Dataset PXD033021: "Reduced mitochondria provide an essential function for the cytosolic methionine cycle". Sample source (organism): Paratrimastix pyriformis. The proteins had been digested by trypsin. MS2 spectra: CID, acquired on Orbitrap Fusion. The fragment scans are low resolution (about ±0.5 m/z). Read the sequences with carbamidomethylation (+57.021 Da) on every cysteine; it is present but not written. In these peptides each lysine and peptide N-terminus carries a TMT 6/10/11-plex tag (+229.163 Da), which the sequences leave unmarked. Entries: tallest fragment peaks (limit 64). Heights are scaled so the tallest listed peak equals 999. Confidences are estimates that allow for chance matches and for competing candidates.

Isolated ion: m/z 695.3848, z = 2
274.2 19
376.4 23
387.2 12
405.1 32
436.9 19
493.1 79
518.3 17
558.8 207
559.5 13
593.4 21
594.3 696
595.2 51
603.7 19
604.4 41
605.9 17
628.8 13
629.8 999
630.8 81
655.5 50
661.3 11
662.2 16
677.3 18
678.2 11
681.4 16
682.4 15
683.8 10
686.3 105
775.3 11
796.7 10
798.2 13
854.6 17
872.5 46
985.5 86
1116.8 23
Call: NSVENVIMAAL (prob. 90%)
Precursor mass error: +1.0 ppm | Share of listed intensity explained: 10% | Backbone bonds with an ion: 3 of 10 | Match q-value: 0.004 | From protein: Narbonolide/10-deoxymethynolide synthase PikA1 (PAPYR_8948, A0ABQ8U9J5)
Marked peaks:
* 405.1 = y4
* 872.5 = b6
* 985.5 = b7
* 1116.8 = b8
* 686.3 = parent-18(2+)